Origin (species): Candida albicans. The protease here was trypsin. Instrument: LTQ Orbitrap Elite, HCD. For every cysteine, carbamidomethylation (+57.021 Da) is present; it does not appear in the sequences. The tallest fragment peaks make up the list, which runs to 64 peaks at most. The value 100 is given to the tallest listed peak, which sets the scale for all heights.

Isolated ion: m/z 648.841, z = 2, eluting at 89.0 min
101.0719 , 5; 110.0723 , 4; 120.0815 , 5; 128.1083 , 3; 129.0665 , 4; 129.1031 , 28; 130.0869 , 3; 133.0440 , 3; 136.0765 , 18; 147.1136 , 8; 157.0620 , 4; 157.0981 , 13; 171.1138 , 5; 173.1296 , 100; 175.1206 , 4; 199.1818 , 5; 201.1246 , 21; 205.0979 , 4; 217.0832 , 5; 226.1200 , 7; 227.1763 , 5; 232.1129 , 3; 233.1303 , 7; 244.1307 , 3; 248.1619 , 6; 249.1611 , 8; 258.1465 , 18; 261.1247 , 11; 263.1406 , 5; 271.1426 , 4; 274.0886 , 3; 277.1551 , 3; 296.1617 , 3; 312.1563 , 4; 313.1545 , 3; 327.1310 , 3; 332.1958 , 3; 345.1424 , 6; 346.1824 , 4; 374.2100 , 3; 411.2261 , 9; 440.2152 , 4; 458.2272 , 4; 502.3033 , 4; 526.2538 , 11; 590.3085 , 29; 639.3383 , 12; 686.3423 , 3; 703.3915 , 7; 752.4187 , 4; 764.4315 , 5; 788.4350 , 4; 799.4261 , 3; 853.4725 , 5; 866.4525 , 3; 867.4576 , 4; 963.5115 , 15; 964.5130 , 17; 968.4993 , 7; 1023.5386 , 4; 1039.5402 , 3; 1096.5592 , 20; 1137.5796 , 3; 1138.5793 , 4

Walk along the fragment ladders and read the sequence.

For precursor m/z 648.841 and charge 2+: neutral mass 1295.667 Da.

With water plus a proton (19.018) as the starting point, the y ladder from the C-terminus reads:
y1 147.1136: +128.0958 = K
y2 248.1619: +101.0483 = T
y3 411.2261: +163.0642 = Y
y4 526.2538: +115.0277 = D
y5 639.3383: +113.0845 = L/I
y6 752.4187: +113.0804 = L/I
y7 853.4725: +101.0538 = T
y8 968.4993: +115.0268 = D
y9 1039.5402: +71.0409 = A
y10 1096.5592: +57.0190 = G
How far from the last y ion to MH+? 200.12 = possibly L/I + S, or T + V (order not shown)

The b ladder begins at 1.007 (a proton) and is read from the N-terminus:
b2 201.1246: +200.1173 = possibly L/I + S, or T + V (order not shown)
b3 258.1465: +57.0219 = G

Result: <200.1173>GADTLLDYTK, incomplete where a mass is shown. Leu and Ile weigh the same, so both are written L.

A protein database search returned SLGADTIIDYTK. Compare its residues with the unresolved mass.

200.1173 Da is SL, whose residues add up to 200.116.
The whole peptide comes to 1295.661 Da, against 1295.667 measured.

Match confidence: very high
Assigned peaks: int(GA-CO) = 101.0719, int(GA) = 129.0665, y1-H2O = 129.1031, y1-NH3 = 130.0869, imm Y = 136.0765, y1 = 147.1136, int(LG) = 171.1138, a2 = 173.1296, int(II-CO) = 199.1818, b2 = 201.1246, int(DT) = 217.0832, int(II) = 227.1763, y2 = 248.1619, b3 = 258.1465, int(GADT) = 345.1424, y3 = 411.2261, y4 = 526.2538, y5 = 639.3383, y6 = 752.4187, y7 = 853.4725, y8 = 968.4993, y9 = 1039.5402, y10 = 1096.5592